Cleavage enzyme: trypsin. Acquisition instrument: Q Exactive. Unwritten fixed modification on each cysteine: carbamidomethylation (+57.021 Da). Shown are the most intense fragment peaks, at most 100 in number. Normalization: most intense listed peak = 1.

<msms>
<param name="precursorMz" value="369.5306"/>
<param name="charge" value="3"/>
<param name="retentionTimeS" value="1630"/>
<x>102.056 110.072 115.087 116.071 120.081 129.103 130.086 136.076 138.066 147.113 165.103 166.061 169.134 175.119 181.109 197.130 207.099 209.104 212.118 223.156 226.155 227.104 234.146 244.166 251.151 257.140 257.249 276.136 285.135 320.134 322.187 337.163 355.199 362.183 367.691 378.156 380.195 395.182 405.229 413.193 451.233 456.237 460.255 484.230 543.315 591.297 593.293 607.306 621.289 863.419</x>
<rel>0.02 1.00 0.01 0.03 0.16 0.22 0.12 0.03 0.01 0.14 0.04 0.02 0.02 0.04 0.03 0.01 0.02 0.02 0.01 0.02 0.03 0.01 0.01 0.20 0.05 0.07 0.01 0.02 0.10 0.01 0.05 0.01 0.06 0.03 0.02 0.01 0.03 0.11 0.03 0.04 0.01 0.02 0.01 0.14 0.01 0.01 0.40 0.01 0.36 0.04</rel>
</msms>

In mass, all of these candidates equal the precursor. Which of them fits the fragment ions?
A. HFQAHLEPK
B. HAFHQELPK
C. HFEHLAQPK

A fits best. How many b and y ions match? 9 for A, 5 for B and 4 for C.

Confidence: 0.99
Fragment matches: {"147.113": "y1", "244.166": "y2", "285.135": "b2", "413.193": "b3", "207.099": "b3^2", "484.230": "b4", "621.289": "b5", "367.691": "b6^2", "863.419": "b7", "129.103": "y1-H2O", "130.086": "y1-NH3", "226.155": "y2-H2O", "355.199": "y3-H2O", "395.182": "b3-H2O", "257.140": "a2", "456.237": "a4", "593.293": "a5", "181.109": "AH-CO internal", "209.104": "AH internal", "223.156": "HL-CO internal", "227.104": "EP internal", "251.151": "HL internal", "276.136": "FQ internal", "322.187": "AHL internal", "337.163": "QAH internal", "362.183": "HLE-H2O internal", "380.195": "HLE internal", "451.233": "AHLE internal", "102.056": "imm(E)", "110.072": "imm(H)", "120.081": "imm(F)"}